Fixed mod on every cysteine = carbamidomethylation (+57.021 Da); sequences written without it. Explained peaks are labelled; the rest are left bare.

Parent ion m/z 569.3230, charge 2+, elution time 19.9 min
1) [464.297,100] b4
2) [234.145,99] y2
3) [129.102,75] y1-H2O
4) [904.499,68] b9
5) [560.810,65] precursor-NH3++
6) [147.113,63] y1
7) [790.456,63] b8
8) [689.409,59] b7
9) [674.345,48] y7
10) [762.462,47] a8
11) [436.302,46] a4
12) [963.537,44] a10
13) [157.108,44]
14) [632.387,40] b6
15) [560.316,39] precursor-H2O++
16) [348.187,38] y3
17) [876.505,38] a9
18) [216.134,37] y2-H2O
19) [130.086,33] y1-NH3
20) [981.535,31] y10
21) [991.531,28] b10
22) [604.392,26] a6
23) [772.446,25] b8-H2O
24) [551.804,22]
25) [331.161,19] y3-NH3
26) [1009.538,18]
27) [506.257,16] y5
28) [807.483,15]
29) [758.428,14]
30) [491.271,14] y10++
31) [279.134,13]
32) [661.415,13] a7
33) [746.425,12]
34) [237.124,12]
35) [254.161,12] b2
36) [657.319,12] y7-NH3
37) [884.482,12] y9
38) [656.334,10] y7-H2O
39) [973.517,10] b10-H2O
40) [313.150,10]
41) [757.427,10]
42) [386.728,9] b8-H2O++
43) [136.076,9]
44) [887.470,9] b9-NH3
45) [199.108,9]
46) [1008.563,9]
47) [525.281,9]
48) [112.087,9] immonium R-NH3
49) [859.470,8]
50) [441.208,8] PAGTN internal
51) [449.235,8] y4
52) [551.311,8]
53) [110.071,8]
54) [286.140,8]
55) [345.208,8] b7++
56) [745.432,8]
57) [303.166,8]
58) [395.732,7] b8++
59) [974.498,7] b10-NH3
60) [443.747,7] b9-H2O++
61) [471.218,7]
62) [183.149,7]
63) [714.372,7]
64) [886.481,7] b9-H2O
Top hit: RPPLPAGTNSK, 99%
Modified residues: none
Formula: C49H84N16O15
Monoisotopic mass: 1136.6302 Da
Precursor mass error: +1.1 ppm
Explained intensity: 83%
Bonds covered: 8 of 10
Species: Homo sapiens
Observed mass: 1136.631 Da

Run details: The sample material stems from Homo sapiens. Sample details: clinical group: histologically normal; time: adult; material: B cells; extract: basic reversed-phase peptide fractionation; method: basic reversed-phase fractionation, LTQ Orbitrap Elite; fraction: 19. Fragmentation = HCD.